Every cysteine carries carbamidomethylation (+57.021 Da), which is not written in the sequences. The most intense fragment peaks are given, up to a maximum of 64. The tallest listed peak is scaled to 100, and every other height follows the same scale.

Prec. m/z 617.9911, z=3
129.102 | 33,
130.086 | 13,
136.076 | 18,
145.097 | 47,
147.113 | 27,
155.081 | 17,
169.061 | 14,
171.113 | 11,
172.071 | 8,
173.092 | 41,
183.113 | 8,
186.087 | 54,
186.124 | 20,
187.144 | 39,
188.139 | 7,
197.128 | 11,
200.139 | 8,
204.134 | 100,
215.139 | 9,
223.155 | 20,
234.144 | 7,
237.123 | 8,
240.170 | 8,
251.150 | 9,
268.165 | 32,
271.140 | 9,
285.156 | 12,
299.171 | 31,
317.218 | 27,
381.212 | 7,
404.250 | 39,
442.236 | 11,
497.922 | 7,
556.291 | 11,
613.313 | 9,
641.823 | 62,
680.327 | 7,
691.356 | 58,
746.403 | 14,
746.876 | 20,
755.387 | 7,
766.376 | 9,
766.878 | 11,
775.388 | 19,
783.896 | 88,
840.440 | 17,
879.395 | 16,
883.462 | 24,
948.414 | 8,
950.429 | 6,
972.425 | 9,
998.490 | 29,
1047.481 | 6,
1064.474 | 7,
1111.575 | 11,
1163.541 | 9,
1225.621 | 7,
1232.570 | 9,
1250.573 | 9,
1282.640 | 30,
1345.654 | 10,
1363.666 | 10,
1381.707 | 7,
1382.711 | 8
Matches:
1) ATIGQVGNIDHENVSIGK: 99%
Mods: none | Formula: C78H130N24O28 | Calculated mass: 1850.9486 Da | Error: +1.5 ppm | Intensity explained: 80% | Backbone bonds with an ion: 14 of 17 | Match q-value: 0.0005 | Species: Acetivibrio thermocellus | Order not shown by the fragments: A1-T2, E12-V14
Labelled peaks:
129.102 | 33 <y1-H2O>,
130.086 | 13 <y1-NH3>,
136.076 | 18 <none>,
145.097 | 47 <a2>,
147.113 | 27 <y1>,
155.081 | 17 <b2-H2O>,
169.061 | 14 <none>,
171.113 | 11 <internal IG>,
172.071 | 8 <internal GN>,
173.092 | 41 <b2>,
183.113 | 8 <none>,
186.087 | 54 <internal GQ>,
186.124 | 20 <y2-H2O>,
187.144 | 39 <internal TI-CO>,
188.139 | 7 <none>,
197.128 | 11 <internal TI-H2O>,
200.139 | 8 <none>,
204.134 | 100 <y2>,
215.139 | 9 <internal TI>,
223.155 | 20 <none>,
234.144 | 7 <none>,
237.123 | 8 <none>,
240.170 | 8 <none>,
251.150 | 9 <none>,
268.165 | 32 <b3-H2O>,
271.140 | 9 <internal VGN>,
285.156 | 12 <internal GQV>,
299.171 | 31 <internal IGQ>,
317.218 | 27 <y3>,
381.212 | 7 <none>,
404.250 | 39 <y4>,
442.236 | 11 <y8++>,
497.922 | 7 <none>,
556.291 | 11 <y10++>,
613.313 | 9 <y11++>,
641.823 | 62 <y12++>,
680.327 | 7 <none>,
691.356 | 58 <y13++>,
746.403 | 14 <y7>,
746.876 | 20 <y14-NH3++>,
755.387 | 7 <y14++>,
766.376 | 9 <none>,
766.878 | 11 <none>,
775.388 | 19 <y15-NH3++>,
783.896 | 88 <y15++>,
840.440 | 17 <y16++>,
879.395 | 16 <none>,
883.462 | 24 <y8>,
948.414 | 8 <none>,
950.429 | 6 <none>,
972.425 | 9 <none>,
998.490 | 29 <y9>,
1047.481 | 6 <none>,
1064.474 | 7 <none>,
1111.575 | 11 <y10>,
1163.541 | 9 <none>,
1225.621 | 7 <y11>,
1232.570 | 9 <none>,
1250.573 | 9 <none>,
1282.640 | 30 <y12>,
1345.654 | 10 <none>,
1363.666 | 10 <none>,
1381.707 | 7 <y13>,
1382.711 | 8 <y13 isotope>

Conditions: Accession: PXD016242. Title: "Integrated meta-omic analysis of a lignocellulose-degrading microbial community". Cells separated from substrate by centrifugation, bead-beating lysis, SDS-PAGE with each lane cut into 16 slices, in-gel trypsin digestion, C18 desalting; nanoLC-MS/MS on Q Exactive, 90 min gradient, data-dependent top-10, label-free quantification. The peptides come from proteins digested with trypsin. Measured on Q Exactive (HCD).